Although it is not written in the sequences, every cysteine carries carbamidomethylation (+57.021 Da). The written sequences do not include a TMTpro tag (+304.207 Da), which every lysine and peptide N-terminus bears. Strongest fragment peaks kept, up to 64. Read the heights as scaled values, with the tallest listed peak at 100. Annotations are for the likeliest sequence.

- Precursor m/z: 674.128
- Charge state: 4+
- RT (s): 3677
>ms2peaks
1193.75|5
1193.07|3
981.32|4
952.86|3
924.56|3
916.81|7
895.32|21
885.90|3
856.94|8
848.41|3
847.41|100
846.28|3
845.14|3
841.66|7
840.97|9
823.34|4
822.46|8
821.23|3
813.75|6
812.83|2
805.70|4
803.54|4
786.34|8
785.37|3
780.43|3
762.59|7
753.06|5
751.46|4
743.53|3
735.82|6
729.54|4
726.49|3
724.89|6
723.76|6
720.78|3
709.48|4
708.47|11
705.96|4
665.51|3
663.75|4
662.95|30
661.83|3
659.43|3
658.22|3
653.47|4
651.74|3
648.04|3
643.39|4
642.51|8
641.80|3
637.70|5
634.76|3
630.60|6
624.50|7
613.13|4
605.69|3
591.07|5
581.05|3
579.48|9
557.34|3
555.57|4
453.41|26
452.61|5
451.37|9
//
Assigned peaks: 579.48 is y5, 708.47 is y6 +E, 924.56 is y8 +TD, 895.32 is y13^2, 453.41 is b5^2, 662.95 is b12^3, 786.34 is b16^3, 709.48 is y6 iso1
Peptide candidates: {"RLSEDYGVLKTDEGIAYR": 0.99}
Mods: only the fixed ones; Elemental formula: C107[13C]14H195N27[15N]4O37; Share of listed intensity explained: 25%; Bonds covered: 5 of 17; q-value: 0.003; Protein's organism: Homo sapiens; Neutral mass: 2692.483 Da; Stretches of unproven order: R1-D5, Y6-K10, T11-D12, G14-A16, Y17-R18

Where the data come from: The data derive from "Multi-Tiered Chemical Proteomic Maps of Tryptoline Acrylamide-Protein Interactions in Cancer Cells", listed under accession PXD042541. Sample origin: Homo sapiens. The study maps protein targets of stereochemically defined, alkyne-tagged tryptoline acrylamide electrophiles (stereoprobes) in human cancer cells. It combines protein-directed and cysteine-directed activity-based protein profiling of compound-treated cells. Each run appears to combine several compound treatments in one multiplexed sample. Proteins were proteolysed with trypsin. These are CID spectra. MS2 resolution: low (0.5 m/z tolerance).